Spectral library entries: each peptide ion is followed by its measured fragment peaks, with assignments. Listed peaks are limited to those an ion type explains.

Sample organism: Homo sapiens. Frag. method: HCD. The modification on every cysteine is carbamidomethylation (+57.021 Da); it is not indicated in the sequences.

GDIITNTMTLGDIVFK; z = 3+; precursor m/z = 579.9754
104.05 489 imm. M
120.08 169 imm. F
129.10 299 y1-H2O
130.09 159 y1-NH3
145.06 109 a2
147.11 367 y1
173.06 231 b2
187.14 409 internal-IT-CO
199.18 273 internal-II-CO
215.14 264 internal-IT
216.10 409 internal-TN
227.18 165 internal-II
258.14 177 a3
286.14 984 b3
294.18 669 y2
299.14 177 internal-TNT-H2O
317.15 243 internal-TNT
385.21 194 internal-GDIV
387.19 163 internal-TLGD
393.25 273 y3
399.22 134 b4
500.28 111 b5
506.33 260 y4
621.36 266 y5
678.38 999 y6
697.36 99 b7-H2O
791.47 409 y7
892.51 653 y8
1023.55 114 y9
P(correct): 0.99

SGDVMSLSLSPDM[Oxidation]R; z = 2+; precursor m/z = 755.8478
260.09 312 b3
322.15 182 y2
331.16 210 a4
359.16 323 b4
462.20 37 a5
470.24 66 y4-CH4SO
472.19 35 b5-H2O
490.20 252 b5
534.23 714 y4
557.27 64 y5-CH4SO
577.23 146 b6
621.27 898 y5
662.31 31 a7
670.35 32 y6-CH4SO
672.30 241 b7-H2O
690.31 120 b7
734.35 371 y6
746.85 141 parent-H2O++
759.33 106 b8-H2O
777.35 114 b8
821.38 999 y7
872.42 83 b9-H2O
890.43 75 b9
934.47 301 y8
959.45 72 b10-H2O
977.46 126 b10
1021.50 660 y9
1152.54 350 y10
P(correct): 0.99

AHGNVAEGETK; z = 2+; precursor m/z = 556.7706
102.06 41 imm. E
110.07 253 imm. H
129.10 150 y1-H2O
130.09 87 y1-NH3
147.11 162 y1
181.11 281 a2
195.09 52 internal-HG
209.10 999 b2
230.15 67 y2-H2O
248.16 322 y2
266.12 128 b3
271.14 35 internal-GNV
380.17 58 b4
434.22 187 y4
451.24 44 a5
479.24 104 b5
512.25 49 y10-H2O++
512.74 37 y10-NH3++
521.25 509 y10++
547.77 51 parent-H2O++
548.26 51 parent-NH3++
550.27 52 b6
563.27 100 y5
634.30 186 y6
679.32 54 b7
733.37 70 y7
736.34 34 b8
847.42 99 y8
865.38 94 b9
886.43 48 y9-H2O
904.44 839 y9
P(correct): 0.99